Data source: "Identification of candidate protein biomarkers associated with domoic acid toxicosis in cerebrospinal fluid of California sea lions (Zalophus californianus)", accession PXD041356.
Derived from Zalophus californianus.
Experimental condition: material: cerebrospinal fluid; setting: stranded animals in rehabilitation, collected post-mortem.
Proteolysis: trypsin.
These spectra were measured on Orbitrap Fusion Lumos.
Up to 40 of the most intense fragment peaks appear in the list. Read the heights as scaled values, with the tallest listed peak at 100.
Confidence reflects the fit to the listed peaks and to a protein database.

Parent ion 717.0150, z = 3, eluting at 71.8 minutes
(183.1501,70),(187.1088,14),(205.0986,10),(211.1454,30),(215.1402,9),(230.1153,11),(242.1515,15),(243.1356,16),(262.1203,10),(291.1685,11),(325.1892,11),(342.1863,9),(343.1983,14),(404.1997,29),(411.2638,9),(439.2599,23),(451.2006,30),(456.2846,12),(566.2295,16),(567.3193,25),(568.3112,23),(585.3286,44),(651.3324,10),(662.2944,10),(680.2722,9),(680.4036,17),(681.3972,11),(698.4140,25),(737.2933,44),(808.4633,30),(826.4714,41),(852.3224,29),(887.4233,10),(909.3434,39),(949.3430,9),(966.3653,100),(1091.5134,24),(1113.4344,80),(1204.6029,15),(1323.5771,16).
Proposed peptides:
1) QTLLELQPLFGGN(deam)GNDC(cam)SGK [0.99]
Elemental formula: C91H145N25O33S
Calculated mass: 2148.0157 Da
Precursor error: +3.5 ppm
Matched intensity: 85%
Cleavages seen: 15 of 19
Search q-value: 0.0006
Source protein: Serotransferrin (LOC113916747, A0A6J2CBT6)
Location: 629-648
Organism: Zalophus californianus
Peaks accounted for: 966.3653 [y10], 1113.4344 [y11], 183.1501 [PL-CO internal], 585.3286 [b5], 737.2933 [y7], 826.4714 [b7], 909.3434 [y9], 211.1454 [PL internal], 808.4633 [b7-H2O], 451.2006 [y4], 852.3224 [y8], 698.4140 [b6], 567.3193 [b5-H2O], 439.2599 [b4-NH3], 680.4036 [b6-H2O], 1323.5771 [y13], 566.2295 [y5], 243.1356 [LE internal], 242.1515 [LQ internal], 343.1983 [b3], 187.1088 [y2-NH3], 456.2846 [b4], 325.1892 [b3-H2O], 230.1153 [b2], 291.1685 [y3], 262.1203 [FGG internal], 662.2944 [y13 2+], 205.0986 [FG internal], 215.1402 [TL internal], 949.3430 [y10-NH3], 680.2722 [y6]